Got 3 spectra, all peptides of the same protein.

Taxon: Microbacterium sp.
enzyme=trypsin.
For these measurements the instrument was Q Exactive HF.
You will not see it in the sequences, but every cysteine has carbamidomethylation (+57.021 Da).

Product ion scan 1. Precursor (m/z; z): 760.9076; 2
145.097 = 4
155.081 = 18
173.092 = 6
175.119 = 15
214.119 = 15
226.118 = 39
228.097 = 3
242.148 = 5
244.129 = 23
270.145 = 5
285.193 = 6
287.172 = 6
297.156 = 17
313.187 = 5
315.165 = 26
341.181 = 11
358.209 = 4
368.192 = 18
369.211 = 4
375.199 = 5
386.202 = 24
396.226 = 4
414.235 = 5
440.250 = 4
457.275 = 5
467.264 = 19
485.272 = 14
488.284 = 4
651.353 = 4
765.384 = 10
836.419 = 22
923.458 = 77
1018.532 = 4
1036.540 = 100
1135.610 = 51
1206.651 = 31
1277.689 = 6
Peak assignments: a2+ = 145.097, b2-H2O+ = 155.081, b2+ = 173.092, y1+ = 175.119, int AAA = 214.119, b3-H2O+ = 226.118, int AAV = 242.148, b3+ = 244.129, a4+ = 287.172, b4-H2O+ = 297.156, int AAAV = 313.187, b4+ = 315.165, a5+ = 358.209, b5-H2O+ = 368.192, y3+ = 375.199, b5+ = 386.202, a6+ = 457.275, b6-H2O+ = 467.264, b6+ = 485.272, y4+ = 488.284, y5+ = 651.353, y6+ = 765.384, y7+ = 836.419, y8+ = 923.458, y9-H2O+ = 1018.532, y9+ = 1036.540, y10+ = 1135.610, y11+ = 1206.651, y12+ = 1277.689
Top candidate: ATAAAVLSANYIAER [0.99]

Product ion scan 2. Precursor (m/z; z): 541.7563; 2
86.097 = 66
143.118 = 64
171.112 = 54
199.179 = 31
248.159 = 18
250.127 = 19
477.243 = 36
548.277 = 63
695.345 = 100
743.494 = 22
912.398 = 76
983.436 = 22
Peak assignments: a2+ = 143.118, b2+ = 171.112, y5+ = 477.243, y6+ = 548.277, y7+ = 695.345, y9+ = 912.398, y10+ = 983.436
Top candidate: VAGCFASGTGR [0.99]

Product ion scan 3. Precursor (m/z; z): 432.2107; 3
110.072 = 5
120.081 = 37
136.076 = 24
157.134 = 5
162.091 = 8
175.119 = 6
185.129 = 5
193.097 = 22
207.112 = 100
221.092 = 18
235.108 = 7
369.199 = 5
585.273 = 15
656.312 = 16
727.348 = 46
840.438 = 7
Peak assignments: imm. H = 110.072, imm. F = 120.081, imm. Y = 136.076, int IA-CO = 157.134, y1+ = 175.119, int IA = 185.129, int GY-CO = 193.097, a2+ = 207.112, int GY = 221.092, b2+ = 235.108, y3+ = 369.199, y5+ = 585.273, y6+ = 656.312, y7+ = 727.348, y8+ = 840.438
Top candidate: SFGYIAASEHGR [0.99]

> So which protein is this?
Glycine dehydrogenase (decarboxylating) (gcvP, A0AAJ5SK22, Microbacterium maritypicum).

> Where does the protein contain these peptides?
VAGCFASGTGR (461-471), SFGYIAASEHGR (472-483), ATAAAVLSANYIAER (806-820).

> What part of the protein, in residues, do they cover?
38 of 985 amino acid residues (4%).